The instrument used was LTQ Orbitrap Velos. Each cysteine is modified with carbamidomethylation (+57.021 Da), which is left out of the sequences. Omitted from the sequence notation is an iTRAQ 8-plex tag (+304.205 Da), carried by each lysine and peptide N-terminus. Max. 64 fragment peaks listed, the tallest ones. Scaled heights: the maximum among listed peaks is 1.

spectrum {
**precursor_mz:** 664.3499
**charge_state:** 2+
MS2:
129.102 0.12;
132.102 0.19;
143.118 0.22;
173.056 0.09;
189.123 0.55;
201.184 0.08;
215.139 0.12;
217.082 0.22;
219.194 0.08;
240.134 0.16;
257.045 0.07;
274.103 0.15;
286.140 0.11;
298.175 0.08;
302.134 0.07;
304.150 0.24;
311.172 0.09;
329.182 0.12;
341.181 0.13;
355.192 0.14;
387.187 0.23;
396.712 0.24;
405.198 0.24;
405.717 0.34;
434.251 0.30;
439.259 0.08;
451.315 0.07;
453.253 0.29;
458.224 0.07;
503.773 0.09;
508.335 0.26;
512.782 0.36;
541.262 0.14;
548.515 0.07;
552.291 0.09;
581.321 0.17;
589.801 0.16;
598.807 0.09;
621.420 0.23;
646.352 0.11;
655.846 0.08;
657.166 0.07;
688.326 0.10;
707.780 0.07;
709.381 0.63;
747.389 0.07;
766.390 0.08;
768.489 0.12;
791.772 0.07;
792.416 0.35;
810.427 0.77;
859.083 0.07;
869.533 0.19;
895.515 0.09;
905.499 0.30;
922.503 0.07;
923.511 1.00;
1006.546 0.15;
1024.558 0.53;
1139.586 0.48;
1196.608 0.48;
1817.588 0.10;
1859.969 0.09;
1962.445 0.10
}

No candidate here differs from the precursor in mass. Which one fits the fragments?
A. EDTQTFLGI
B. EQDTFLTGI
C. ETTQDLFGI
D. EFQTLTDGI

D

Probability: 99%
Peaks accounted for: 132.10 = y1 | 173.06 = internal DG | 189.12 = y2 | 215.14 = internal TL | 217.08 = internal TD | 274.10 = internal TDG | 286.14 = y3-H2O | 304.15 = y3 | 387.19 = y4-H2O | 405.20 = y4 | 434.25 = b1 | 581.32 = b2 | 655.85 = precursor-NH3++ | 709.38 = b3 | 747.39 = y7 | 792.42 = b4-H2O | 810.43 = b4 | 895.52 = a5 | 905.50 = b5-H2O | 923.51 = b5 | 1006.55 = b6-H2O | 1024.56 = b6 | 1139.59 = b7 | 1196.61 = b8